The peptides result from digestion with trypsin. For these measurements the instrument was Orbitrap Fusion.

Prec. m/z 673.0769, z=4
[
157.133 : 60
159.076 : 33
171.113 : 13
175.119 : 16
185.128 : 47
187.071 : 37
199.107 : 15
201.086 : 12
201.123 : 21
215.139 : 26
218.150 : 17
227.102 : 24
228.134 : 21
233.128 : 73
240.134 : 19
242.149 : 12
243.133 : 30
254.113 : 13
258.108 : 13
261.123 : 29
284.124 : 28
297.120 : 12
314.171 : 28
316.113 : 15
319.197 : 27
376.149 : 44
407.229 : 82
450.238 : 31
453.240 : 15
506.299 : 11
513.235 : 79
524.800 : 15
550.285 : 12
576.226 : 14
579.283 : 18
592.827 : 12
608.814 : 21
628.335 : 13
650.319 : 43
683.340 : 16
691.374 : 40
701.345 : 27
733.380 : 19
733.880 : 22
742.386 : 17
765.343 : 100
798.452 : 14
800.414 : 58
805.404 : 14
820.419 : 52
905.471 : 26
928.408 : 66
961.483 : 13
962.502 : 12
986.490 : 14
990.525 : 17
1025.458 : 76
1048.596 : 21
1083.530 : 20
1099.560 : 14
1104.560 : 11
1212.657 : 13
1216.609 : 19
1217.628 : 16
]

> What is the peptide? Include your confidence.
AIEKADKDDILSTTYPYDAEMTAK, firm, 99%

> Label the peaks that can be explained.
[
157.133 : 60 a2
159.076 : 33 n/a
171.113 : 13 n/a
175.119 : 16 n/a
185.128 : 47 b2
187.071 : 37 n/a
199.107 : 15 n/a
201.086 : 12 n/a
201.123 : 21 y2-17
215.139 : 26 n/a
218.150 : 17 y2
227.102 : 24 n/a
228.134 : 21 n/a
233.128 : 73 n/a
240.134 : 19 n/a
242.149 : 12 n/a
243.133 : 30 n/a
254.113 : 13 n/a
258.108 : 13 n/a
261.123 : 29 n/a
284.124 : 28 n/a
297.120 : 12 n/a
314.171 : 28 b3
316.113 : 15 internal-DAE
319.197 : 27 y3
376.149 : 44 internal-PYD
407.229 : 82 n/a
450.238 : 31 y4
453.240 : 15 n/a
506.299 : 11 n/a
513.235 : 79 y9^2+
524.800 : 15 n/a
550.285 : 12 b10^2+
576.226 : 14 internal-PYDAE
579.283 : 18 y5
592.827 : 12 n/a
608.814 : 21 n/a
628.335 : 13 b6
650.319 : 43 y6
683.340 : 16 n/a
691.374 : 40 n/a
701.345 : 27 n/a
733.380 : 19 n/a
733.880 : 22 n/a
742.386 : 17 b14-18^2+
765.343 : 100 y7
798.452 : 14 n/a
800.414 : 58 n/a
805.404 : 14 n/a
820.419 : 52 n/a
905.471 : 26 n/a
928.408 : 66 y8
961.483 : 13 n/a
962.502 : 12 n/a
986.490 : 14 b9
990.525 : 17 n/a
1025.458 : 76 y9
1048.596 : 21 n/a
1083.530 : 20 n/a
1099.560 : 14 b10
1104.560 : 11 n/a
1212.657 : 13 b11
1216.609 : 19 n/a
1217.628 : 16 n/a
]
Probably mixed in: DAASDKLVPEGIEGQVPYK (3+), giving 187.071 -> b2 | 258.108 -> b3 | 407.229 -> y3 | 506.299 -> y4 | 691.374 -> y6 | 701.345 -> b7 | 800.414 -> b8 | 820.419 -> y7 | 990.525 -> y9 | 1083.530 -> b11